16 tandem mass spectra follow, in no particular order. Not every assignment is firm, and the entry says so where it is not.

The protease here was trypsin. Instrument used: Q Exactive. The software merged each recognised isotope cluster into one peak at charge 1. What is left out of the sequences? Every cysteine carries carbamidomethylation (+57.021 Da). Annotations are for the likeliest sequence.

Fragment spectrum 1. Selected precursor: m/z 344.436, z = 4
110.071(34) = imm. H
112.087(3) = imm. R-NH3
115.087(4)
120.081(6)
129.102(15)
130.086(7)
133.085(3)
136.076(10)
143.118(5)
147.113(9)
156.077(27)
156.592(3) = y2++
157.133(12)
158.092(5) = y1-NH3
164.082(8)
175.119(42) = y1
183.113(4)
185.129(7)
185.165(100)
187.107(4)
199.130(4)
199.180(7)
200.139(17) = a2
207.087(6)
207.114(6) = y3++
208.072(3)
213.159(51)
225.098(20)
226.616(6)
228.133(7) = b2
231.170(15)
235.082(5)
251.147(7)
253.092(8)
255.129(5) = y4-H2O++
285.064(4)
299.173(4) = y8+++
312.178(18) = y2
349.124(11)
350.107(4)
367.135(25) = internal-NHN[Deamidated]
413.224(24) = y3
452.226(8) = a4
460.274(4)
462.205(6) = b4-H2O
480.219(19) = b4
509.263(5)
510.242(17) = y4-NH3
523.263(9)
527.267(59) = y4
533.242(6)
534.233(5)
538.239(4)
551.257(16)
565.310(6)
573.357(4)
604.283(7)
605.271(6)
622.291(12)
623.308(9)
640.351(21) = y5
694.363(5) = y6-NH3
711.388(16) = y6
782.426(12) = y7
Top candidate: INHN[Deamidated]IAALNTHR (75%); else IN[Deamidated]HNIAALNTHR (20%)

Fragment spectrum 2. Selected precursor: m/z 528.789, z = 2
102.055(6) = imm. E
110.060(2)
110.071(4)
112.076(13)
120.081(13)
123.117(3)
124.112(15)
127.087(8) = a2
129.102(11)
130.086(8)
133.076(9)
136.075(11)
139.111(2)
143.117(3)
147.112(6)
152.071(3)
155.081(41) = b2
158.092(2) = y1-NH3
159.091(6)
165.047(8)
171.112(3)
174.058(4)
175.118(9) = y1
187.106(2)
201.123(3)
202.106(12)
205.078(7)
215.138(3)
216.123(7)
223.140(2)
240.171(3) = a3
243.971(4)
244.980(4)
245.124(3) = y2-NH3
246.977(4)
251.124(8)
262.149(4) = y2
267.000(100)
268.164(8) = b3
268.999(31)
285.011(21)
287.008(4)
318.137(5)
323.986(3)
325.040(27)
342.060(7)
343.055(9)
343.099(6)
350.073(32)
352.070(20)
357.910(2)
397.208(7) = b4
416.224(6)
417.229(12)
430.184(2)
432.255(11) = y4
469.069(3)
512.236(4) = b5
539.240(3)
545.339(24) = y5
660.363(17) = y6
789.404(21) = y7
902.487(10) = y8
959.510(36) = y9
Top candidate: PGLEDLAVSR (99%)
Backbone bonds with an ion: 8 of 9; Stretches of unproven order: A7-V8

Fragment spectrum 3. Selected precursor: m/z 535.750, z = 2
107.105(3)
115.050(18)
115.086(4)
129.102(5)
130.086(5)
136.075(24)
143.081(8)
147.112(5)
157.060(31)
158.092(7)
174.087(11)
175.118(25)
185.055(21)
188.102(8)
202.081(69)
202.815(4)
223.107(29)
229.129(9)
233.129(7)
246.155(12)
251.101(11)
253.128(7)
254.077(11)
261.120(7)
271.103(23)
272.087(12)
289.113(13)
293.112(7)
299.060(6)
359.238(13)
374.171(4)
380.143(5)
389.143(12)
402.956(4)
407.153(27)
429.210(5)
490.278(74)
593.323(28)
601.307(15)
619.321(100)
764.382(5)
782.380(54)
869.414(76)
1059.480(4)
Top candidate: no confident match

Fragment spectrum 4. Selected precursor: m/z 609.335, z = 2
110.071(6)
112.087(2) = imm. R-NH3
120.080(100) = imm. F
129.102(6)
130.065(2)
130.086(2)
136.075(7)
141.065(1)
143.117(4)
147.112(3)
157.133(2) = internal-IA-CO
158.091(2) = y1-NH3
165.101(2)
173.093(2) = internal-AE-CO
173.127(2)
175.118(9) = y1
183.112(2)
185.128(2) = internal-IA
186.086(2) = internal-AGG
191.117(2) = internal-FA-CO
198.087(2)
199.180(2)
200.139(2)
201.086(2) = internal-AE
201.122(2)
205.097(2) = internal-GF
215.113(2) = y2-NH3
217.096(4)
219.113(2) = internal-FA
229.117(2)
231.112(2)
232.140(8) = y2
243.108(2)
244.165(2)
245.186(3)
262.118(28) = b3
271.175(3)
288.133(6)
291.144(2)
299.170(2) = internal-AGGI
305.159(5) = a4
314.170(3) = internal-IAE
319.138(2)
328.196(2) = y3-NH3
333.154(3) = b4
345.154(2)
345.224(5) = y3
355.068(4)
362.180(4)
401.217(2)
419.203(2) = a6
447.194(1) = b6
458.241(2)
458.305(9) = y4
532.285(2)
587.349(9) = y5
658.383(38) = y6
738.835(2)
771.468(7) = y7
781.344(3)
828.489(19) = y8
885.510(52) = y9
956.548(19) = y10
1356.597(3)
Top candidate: GGFAGGIAELLGR (99%)
Backbone bonds with an ion: 10 of 12; Stretches of unproven order: G1-F3

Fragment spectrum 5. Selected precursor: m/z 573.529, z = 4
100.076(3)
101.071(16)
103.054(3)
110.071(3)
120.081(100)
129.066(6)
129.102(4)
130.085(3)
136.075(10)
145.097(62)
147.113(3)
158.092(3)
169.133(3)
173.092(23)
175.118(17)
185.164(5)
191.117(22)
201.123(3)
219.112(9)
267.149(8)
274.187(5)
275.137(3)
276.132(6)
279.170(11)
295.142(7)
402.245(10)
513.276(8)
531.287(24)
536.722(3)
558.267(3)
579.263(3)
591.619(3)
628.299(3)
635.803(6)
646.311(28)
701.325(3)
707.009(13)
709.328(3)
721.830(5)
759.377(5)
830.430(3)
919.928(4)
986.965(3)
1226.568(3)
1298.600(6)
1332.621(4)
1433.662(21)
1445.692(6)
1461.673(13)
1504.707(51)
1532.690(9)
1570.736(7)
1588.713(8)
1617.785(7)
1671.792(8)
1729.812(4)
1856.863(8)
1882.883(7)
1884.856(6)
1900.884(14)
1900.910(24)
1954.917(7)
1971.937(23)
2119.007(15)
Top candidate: unidentified

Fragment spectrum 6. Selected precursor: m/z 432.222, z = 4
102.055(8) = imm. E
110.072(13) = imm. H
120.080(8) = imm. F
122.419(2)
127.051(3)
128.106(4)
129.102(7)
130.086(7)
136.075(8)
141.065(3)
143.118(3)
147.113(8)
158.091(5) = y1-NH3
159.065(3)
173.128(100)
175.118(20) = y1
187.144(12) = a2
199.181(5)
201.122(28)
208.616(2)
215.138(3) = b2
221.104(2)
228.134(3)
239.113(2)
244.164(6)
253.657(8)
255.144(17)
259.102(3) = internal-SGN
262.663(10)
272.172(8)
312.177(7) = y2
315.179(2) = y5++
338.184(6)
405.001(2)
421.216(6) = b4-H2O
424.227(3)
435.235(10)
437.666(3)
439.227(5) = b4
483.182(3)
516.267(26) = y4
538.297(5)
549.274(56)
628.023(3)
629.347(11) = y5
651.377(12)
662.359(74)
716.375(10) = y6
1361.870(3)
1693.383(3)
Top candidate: TLHSIESGNASLGFHR (90%)
Backbone bonds with an ion: 7 of 15; Stretches of unproven order: T1-L2, H3-S4, I5-A10, G13-F14

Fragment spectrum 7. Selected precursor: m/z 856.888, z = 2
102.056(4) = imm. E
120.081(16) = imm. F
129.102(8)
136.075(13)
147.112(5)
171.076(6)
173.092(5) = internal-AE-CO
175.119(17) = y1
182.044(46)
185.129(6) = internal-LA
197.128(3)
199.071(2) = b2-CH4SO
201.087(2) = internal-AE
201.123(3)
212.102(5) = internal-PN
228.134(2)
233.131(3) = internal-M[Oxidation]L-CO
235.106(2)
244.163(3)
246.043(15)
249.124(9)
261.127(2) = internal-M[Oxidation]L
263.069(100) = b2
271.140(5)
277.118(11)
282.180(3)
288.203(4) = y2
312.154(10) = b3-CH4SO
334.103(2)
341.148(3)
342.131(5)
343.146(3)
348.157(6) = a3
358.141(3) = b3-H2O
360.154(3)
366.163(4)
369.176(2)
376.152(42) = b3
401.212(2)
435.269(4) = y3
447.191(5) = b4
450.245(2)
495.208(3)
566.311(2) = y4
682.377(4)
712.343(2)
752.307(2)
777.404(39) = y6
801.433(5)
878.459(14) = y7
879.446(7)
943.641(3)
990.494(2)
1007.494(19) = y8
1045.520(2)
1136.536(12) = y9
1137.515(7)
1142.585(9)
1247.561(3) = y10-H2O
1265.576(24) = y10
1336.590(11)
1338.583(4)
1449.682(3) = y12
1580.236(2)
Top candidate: DM[Oxidation]LAEEETPNMFLR via the M+1 peak (99%)
Backbone bonds with an ion: 11 of 13; Stretches of unproven order: D1-M2, P9-N10

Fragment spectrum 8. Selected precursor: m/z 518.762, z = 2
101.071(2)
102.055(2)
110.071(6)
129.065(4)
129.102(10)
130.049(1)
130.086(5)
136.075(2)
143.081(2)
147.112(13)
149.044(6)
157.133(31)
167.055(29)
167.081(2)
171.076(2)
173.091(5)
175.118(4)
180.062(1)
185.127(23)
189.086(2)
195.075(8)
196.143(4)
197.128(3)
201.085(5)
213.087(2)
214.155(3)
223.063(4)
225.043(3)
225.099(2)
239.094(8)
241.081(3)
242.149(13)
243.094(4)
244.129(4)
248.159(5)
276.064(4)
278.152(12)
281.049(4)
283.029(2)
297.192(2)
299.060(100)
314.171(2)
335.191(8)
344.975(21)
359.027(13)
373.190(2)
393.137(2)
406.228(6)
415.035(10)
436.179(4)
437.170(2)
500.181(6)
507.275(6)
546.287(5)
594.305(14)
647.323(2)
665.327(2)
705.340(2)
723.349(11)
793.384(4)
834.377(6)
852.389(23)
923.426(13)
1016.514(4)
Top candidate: unidentified

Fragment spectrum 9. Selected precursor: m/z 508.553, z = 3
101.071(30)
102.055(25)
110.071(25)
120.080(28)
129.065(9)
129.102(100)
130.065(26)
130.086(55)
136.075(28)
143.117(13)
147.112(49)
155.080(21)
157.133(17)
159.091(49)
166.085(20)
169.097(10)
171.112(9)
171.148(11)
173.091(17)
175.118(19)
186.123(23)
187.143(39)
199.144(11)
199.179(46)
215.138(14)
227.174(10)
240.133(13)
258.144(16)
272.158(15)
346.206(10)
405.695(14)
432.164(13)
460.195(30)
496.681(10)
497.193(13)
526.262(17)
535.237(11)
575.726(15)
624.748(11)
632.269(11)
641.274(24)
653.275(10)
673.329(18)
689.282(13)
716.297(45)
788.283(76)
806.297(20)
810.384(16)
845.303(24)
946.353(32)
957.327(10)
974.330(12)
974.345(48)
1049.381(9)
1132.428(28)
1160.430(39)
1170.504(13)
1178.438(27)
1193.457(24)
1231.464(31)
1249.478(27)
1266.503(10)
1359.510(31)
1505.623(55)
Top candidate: unidentified

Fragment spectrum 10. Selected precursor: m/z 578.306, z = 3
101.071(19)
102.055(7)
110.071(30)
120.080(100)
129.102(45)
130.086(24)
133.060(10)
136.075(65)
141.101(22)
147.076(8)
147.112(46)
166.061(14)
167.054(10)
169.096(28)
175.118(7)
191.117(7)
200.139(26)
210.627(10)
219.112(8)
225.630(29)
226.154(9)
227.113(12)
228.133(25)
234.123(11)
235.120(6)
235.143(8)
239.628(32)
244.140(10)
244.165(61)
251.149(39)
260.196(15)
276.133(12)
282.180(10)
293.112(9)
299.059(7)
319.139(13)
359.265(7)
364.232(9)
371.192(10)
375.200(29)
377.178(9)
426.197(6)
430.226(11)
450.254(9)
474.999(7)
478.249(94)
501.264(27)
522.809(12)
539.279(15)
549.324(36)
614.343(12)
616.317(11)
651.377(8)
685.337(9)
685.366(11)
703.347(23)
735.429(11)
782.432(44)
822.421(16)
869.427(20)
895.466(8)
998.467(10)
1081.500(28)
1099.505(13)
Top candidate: unknown

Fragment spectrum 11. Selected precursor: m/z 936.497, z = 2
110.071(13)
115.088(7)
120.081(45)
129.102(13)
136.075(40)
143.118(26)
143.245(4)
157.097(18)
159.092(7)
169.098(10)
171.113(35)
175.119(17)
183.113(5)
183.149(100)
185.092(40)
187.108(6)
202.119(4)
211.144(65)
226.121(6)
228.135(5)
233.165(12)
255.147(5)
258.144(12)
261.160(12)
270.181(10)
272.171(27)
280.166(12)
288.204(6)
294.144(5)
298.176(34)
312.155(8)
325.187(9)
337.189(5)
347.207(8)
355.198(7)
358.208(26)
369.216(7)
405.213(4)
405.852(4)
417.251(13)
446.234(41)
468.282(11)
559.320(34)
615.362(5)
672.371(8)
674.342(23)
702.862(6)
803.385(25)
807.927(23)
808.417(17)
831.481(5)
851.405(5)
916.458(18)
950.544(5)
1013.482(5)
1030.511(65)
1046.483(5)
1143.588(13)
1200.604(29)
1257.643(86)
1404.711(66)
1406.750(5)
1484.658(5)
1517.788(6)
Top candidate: no peptide assigned

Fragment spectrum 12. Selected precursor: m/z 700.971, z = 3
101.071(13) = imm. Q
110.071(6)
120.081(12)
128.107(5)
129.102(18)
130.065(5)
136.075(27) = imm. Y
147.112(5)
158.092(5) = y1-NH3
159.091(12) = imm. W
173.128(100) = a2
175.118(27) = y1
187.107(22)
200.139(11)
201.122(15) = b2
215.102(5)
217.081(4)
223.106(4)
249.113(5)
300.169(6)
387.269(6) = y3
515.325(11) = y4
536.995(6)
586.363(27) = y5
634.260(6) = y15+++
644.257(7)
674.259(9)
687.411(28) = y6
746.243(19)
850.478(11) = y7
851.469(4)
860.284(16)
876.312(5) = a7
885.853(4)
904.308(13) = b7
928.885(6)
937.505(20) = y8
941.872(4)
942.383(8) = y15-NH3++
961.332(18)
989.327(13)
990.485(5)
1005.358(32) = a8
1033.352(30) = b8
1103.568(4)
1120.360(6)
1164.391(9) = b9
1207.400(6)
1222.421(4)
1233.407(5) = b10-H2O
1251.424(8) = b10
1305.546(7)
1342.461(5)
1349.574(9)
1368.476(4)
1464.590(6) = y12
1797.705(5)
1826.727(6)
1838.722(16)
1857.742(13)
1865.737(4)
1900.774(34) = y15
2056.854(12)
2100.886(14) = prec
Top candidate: TVAW[Oxidation]YDNEMSYTAQLVR plus a calcium ion in place of two protons (+37.947 Da), site not determined (85%)

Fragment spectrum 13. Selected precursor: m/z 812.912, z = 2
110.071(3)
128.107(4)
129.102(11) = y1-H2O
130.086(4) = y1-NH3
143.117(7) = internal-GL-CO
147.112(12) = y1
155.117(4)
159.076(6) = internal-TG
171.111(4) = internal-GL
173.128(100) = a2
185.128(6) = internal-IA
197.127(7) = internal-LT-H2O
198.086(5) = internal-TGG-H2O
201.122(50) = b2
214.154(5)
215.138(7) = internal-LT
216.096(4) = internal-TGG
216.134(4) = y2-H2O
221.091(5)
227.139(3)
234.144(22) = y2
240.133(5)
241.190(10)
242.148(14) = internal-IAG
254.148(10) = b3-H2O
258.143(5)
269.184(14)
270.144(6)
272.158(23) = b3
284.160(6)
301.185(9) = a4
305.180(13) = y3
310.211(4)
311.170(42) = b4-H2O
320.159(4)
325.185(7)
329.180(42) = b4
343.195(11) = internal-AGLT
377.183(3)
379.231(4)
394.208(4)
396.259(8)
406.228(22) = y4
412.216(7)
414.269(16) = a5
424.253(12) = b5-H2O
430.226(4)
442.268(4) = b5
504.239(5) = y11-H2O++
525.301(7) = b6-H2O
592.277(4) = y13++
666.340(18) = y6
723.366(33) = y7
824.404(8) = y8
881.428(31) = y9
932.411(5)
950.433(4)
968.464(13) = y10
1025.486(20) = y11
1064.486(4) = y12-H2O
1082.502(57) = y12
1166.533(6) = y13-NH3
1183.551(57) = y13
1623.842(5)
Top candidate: SIAGLTGGSGTGPYTASK (99%)
Backbone bonds with an ion: 15 of 17; Stretches of unproven order: S1-I2, P13-Y14

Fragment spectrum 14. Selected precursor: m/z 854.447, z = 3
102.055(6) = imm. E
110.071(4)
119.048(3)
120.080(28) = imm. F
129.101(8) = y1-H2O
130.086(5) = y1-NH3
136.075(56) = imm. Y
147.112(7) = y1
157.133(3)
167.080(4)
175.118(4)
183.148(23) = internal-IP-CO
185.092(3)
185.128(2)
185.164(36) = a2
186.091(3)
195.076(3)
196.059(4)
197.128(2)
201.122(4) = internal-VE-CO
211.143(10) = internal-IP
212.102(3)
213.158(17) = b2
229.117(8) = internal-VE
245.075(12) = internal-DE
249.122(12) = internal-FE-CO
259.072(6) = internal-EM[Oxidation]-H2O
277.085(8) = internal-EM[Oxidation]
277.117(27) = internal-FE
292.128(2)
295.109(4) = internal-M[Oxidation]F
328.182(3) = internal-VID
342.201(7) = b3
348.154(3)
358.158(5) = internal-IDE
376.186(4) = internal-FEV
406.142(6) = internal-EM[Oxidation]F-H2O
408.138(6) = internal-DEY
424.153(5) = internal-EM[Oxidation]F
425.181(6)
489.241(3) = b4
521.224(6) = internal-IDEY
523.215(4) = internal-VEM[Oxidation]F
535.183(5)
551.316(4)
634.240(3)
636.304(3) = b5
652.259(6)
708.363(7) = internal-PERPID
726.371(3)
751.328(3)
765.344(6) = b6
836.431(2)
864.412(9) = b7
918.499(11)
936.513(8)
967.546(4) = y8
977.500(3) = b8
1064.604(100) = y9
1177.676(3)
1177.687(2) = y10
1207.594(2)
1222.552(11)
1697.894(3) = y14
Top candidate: IVEM[Oxidation]FEVIDEYIPLPERPIDK (99%)
Backbone bonds with an ion: 11 of 20; Stretches of unproven order: I1-V2, D9-Y11, L14-D20

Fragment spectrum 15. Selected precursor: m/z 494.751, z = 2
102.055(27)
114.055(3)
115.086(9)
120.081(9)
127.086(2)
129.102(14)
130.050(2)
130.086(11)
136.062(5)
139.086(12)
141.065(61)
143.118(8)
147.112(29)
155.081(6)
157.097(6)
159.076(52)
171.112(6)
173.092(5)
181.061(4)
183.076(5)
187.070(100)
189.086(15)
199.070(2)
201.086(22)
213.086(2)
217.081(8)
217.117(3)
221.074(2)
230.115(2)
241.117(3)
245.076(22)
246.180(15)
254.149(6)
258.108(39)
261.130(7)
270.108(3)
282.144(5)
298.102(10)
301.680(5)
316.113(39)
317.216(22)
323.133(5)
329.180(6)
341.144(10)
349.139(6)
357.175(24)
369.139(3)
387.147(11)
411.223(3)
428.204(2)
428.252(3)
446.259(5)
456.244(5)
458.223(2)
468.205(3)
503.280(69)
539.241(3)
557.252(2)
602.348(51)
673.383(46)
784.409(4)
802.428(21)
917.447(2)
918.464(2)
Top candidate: no reliable match

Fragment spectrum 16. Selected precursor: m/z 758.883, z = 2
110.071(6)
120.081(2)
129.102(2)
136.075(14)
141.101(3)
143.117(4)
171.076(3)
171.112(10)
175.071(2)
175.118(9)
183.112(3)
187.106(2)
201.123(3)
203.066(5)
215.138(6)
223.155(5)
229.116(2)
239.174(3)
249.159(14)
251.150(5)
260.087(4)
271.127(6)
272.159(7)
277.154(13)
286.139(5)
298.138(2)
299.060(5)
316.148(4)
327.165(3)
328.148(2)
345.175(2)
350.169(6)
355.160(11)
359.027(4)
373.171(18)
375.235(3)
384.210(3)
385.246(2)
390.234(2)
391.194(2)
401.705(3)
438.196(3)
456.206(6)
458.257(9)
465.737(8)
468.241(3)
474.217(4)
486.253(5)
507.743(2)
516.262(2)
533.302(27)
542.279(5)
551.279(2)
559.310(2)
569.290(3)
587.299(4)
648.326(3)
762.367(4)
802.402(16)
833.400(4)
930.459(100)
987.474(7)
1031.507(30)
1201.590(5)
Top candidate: no peptide assigned